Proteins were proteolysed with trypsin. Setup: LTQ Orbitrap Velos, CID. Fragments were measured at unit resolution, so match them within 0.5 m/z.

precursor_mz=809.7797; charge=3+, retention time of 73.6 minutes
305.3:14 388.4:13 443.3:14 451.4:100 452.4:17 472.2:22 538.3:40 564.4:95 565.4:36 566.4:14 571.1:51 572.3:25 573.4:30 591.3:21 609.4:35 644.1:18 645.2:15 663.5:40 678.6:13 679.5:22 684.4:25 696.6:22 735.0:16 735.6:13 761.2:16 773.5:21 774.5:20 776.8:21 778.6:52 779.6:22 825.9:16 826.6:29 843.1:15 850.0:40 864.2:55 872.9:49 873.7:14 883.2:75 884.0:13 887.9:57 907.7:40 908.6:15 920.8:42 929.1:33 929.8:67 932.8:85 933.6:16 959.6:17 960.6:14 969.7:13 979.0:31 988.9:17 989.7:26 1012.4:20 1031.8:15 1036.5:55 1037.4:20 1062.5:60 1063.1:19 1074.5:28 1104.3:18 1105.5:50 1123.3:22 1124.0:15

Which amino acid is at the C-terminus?
The residue is lysine (K).

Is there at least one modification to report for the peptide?
Yes, as follows: acetylation on the N-terminus, oxidation on M9, an iTRAQ 8-plex tag on K10 and an iTRAQ 8-plex tag on K16.

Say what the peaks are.
y1 451.4 | y2 564.4 | y3 663.5 | y4 778.6 | y5 907.7 | y7^2 735.0 | y9^2 872.9 | y10^2 929.1 | y11^2 979.0 | b5 472.2 | b7 684.4 | b9 959.6 | b10^2 696.6 | b13^2 883.2 | b14^2 932.8 | y6 or y12^2 1036.5 | y1+i 452.4 | y2+i 565.4 | y4+i 779.6 | y5+i 908.6

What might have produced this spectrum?
[+42.0106]-SGGLDVLQM[+15.9949]K[+304.2054]EEDVLK[+304.2054]
Assignment confidence: very strong, 99%
Could also be: nothing close

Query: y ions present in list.
y1, y2, y3, y4, y5, y7, y9, y10 and y11.

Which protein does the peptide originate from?
Small ribosomal subunit protein uS2 (Rpsa, P38983, Rattus norvegicus), residues 2 to 17; the same sequence is also encoded elsewhere (other genes: 1).